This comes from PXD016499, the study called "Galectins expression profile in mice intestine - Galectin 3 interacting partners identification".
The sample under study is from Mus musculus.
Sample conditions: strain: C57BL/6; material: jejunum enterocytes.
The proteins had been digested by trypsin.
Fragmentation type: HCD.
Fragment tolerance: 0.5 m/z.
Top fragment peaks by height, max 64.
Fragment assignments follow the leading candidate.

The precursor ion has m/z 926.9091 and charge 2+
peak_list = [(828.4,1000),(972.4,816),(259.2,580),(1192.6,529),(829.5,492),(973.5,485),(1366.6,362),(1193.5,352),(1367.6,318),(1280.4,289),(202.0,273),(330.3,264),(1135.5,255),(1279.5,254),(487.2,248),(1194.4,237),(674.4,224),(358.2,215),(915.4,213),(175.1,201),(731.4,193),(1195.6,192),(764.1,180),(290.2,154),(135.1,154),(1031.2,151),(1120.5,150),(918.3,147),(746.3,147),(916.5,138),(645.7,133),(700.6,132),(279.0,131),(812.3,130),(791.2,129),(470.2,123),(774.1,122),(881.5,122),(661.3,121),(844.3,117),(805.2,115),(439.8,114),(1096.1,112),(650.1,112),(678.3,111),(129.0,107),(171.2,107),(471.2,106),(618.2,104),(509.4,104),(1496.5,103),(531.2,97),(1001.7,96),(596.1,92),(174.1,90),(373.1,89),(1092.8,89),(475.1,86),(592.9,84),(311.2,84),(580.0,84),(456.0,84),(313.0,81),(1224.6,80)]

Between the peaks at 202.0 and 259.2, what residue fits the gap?
The two peaks differ by 57.2; this matches glycine (G), residue mass 57.0.

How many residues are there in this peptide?
Its length is 18 residues.

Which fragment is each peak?
175.1 is y1 | 290.2 is y2 | 674.4 is y5 | 731.4 is y6 | 828.4 is y7 | 915.4 is y8 | 972.4 is y9 | 1135.5 is y10 | 1192.6 is y11 | 1279.5 is y12 | 1366.6 is y13 | 202.0 is b2 | 259.2 is b3 | 358.2 is b4 | 487.2 is b5 | 661.3 is b7 | 881.5 is b9 | 470.2 is b5-NH3 | 174.1 is a2 | 330.3 is a4 | 829.5 is y7 M+1 | 916.5 is y8 M+1 | 973.5 is y9 M+1 | 1193.5 is y11 M+1 | 1367.6 is y13 M+1

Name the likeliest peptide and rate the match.
NSGVESSGYGSPGPTWDR
Certainty: almost certain, 99%